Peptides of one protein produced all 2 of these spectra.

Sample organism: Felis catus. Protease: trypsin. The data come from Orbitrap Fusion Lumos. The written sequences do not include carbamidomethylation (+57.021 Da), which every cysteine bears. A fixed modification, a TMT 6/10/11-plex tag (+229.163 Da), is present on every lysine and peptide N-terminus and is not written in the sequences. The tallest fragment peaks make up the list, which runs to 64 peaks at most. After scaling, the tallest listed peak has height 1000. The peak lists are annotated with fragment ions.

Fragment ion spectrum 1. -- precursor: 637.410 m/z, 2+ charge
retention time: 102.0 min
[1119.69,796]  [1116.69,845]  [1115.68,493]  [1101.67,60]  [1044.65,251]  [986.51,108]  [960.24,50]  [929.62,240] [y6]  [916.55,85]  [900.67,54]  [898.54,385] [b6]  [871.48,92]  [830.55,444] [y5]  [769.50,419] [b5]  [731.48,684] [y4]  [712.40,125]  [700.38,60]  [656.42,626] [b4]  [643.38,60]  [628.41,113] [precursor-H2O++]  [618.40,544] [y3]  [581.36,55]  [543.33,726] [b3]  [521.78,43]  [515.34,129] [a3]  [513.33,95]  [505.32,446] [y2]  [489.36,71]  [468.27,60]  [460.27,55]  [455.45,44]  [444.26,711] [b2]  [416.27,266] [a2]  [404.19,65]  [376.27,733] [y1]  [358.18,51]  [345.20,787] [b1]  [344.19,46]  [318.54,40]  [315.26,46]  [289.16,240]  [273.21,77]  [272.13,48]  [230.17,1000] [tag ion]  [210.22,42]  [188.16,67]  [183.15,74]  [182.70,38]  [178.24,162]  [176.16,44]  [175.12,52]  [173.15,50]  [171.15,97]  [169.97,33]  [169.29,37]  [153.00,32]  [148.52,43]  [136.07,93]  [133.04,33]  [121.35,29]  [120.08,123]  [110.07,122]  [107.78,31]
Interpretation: DVVLLEK - very strong, 99%

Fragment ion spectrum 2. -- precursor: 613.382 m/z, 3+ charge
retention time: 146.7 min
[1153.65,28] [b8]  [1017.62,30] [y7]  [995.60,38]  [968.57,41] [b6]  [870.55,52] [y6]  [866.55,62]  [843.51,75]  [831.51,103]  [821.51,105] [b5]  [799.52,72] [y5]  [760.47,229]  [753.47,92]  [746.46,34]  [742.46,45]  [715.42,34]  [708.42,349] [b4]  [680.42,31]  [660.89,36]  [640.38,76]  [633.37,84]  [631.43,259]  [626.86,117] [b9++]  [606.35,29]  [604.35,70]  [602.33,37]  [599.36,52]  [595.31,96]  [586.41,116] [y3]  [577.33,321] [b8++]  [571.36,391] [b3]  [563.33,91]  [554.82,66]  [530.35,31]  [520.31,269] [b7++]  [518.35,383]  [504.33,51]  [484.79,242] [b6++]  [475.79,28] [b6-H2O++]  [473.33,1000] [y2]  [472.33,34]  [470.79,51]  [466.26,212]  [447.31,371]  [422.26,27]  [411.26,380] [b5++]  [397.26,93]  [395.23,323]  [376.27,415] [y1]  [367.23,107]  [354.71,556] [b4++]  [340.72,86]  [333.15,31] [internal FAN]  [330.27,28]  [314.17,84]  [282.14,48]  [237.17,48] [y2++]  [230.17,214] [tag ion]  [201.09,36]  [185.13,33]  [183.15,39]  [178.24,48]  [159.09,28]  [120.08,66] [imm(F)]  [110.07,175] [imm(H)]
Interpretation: LLDHLFANVIPK - very strong, 99%

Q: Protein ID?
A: Dimethylglycine dehydrogenase (DMGDH, A0ABI7YBQ1).

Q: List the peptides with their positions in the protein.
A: DVVLLEK (73-79), LLDHLFANVIPK (548-559).

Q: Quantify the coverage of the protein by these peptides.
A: 2% of the sequence (19 out of 864 residues).